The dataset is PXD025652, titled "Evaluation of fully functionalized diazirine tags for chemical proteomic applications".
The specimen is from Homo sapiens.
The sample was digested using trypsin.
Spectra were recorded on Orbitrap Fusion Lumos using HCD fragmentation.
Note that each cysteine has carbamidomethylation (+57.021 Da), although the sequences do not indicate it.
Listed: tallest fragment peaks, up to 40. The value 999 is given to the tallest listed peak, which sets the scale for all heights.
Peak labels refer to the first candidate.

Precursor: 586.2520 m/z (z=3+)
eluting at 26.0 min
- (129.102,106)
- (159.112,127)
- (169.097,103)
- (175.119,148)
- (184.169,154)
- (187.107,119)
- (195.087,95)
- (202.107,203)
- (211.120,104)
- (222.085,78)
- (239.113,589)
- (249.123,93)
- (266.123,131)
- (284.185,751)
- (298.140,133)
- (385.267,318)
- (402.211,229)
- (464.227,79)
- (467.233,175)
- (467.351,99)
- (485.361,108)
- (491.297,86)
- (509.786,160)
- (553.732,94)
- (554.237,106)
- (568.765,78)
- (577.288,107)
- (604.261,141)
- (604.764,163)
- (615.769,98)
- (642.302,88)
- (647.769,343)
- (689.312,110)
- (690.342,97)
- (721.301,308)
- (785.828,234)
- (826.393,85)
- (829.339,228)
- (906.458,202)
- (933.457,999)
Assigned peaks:
mz,ion
175.119,y1 +R
642.302,y6
553.732,y10^2+
604.261,y11^2+ +T
647.769,y12^2+ +S
721.301,y13^2+ +F
785.828,y14^2+ +E
829.339,y15^2+ +S
187.107,b2 +VS
615.769,y12-64^2+
169.097,b2-18
298.140,b3-18
159.112,a2
554.237,y10^2+ isotope
604.764,y11^2+ isotope
Top candidate: VSEFSTSETM[+15.9949]GHSADR (prob. 0.99)
Modifications: oxidation on M10
Matched intensity: 32%
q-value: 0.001
Source protein: Trifunctional enzyme subunit beta, mitochondrial (HADHB, P55084)
Measured neutral mass: 1755.734 Da
Cleavage: one end was not made by the enzyme
Stretches of unproven order: S7-M10, G11-D15